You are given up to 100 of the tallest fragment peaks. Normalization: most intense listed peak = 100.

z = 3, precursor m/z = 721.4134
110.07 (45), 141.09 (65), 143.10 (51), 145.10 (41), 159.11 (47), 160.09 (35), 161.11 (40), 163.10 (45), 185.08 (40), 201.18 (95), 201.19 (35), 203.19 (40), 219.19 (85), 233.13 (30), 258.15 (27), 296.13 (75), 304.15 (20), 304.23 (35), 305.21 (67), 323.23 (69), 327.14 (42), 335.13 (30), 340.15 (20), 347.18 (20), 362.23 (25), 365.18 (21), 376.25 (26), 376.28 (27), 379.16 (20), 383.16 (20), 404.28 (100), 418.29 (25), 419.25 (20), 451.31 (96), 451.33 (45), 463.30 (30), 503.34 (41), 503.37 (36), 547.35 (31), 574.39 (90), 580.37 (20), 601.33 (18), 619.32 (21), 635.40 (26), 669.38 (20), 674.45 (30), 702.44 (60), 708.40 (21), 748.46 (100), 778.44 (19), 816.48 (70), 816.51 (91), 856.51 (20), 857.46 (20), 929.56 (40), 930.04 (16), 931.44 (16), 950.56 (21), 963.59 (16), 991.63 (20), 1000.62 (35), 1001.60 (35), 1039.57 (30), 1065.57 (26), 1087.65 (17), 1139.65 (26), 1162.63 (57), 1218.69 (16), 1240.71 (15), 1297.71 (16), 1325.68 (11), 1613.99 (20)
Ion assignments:
y1 +K(+304.21)	451.31
y2 +E	580.37
y4 +PA	748.46
y6 +TT	950.56
y7 +D	1065.57
y8 +P	1162.63
b1 +(+304.21)-V	404.28
b2 +V	503.34
b3 +A	574.39
b4 +Q	702.44
b5 +N	816.48
b6 +L	929.56
b7 +A	1000.62
a1	376.28
a4	674.45
intact tag	305.21
Peptide call: (+304.21)-VVAQNLAPDTTPAEK(+304.21) (high, 99%)
Formula: C81[13C]14H160N24[15N]2O30 | Calculated monoisotopic mass: 2161.2204 Da | Protein match: CBS domain-containing protein (Ahy_A08g040988, A0A445C197) | Position in protein: 271-285 | Precursor neutral mass: 2161.218 Da

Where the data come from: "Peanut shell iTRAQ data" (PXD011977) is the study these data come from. The sample under study is from Arachis hypogaea. Sample details: run type: fraction series; material: shell; extract: high-pH reversed-phase peptide fraction; itraq channels: mixed treatment conditions. Proteins were cut into peptides with trypsin. Mass spectrometer: TripleTOF 5600.